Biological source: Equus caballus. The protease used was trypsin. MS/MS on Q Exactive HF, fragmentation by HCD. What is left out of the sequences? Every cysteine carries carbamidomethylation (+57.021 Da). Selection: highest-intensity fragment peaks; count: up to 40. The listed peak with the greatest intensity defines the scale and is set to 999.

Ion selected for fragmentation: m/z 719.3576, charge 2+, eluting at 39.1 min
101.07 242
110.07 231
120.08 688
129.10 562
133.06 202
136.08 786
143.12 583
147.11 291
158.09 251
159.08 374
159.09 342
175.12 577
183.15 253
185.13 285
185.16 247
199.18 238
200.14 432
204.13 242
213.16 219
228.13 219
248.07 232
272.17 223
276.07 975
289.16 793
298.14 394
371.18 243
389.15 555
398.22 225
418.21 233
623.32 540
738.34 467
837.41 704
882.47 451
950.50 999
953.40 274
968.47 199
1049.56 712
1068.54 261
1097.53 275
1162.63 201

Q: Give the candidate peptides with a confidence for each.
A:
1) N[+0.9840]CIVLVDSTPYR | 99%

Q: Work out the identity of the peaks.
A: imm Y = 136.08, y1-NH3 = 158.09, y1 = 175.12, IV-CO internal = 185.16, IV internal = 213.16, a2 = 248.07, b2 = 276.07, b3 = 389.15, y3-NH3 = 418.21, y5 = 623.32, y6 = 738.34, y7 = 837.41, y8 = 950.50, y9 = 1049.56

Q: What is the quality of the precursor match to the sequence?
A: That is an error of +2.6 ppm, since the calculated m/z is 719.3558.

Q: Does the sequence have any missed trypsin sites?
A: Zero.

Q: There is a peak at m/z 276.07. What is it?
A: The annotation at m/z 276.07 is b2, which stands for the first 2 residues (NC), charge 1+.